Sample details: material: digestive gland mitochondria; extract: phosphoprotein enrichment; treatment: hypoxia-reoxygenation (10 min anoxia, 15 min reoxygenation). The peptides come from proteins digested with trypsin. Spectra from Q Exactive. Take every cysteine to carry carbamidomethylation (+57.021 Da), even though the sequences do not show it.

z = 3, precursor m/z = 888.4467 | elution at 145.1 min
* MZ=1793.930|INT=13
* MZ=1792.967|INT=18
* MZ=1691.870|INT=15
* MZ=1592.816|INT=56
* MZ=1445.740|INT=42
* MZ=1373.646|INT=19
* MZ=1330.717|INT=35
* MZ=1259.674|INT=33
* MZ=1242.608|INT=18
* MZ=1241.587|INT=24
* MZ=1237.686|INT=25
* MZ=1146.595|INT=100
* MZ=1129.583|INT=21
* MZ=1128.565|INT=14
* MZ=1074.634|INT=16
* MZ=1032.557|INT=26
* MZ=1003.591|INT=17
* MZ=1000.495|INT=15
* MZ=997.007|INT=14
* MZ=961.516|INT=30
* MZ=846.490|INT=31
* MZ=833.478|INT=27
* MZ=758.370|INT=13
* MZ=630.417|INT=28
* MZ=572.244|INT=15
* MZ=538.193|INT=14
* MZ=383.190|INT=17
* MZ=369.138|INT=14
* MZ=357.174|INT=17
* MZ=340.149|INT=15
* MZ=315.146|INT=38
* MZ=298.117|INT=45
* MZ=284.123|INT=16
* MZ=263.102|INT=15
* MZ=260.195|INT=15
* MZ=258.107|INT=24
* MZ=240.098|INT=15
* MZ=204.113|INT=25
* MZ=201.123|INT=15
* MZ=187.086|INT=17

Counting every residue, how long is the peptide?
23 residues long.

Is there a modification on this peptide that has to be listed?
No, none to report.

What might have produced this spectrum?
WQQEVAETVFDAINADTDKLELK
Estimated confidence: very strong

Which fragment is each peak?
201.123 → TV internal
240.098 → QE-H2O internal
258.107 → QE internal
260.195 → y2
263.102 → FD internal
298.117 → b2-NH3
315.146 → b2
357.174 → QEV internal
572.244 → b4
630.417 → y5
846.490 → y7
961.516 → y8
997.007 → y18 2+
1032.557 → y9
1129.583 → y10-NH3
1146.595 → y10
1259.674 → y11
1330.717 → y12
1445.740 → y13
1592.816 → y14
1691.870 → y15

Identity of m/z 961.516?
m/z 961.516, ion y8, the last 8 residues (DTDKLELK), charge 1+.

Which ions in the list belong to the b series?
b2 and b4.

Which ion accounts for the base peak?
The m/z 1146.595 peak is y10, meaning the last 10 residues (NADTDKLELK), charge 1+.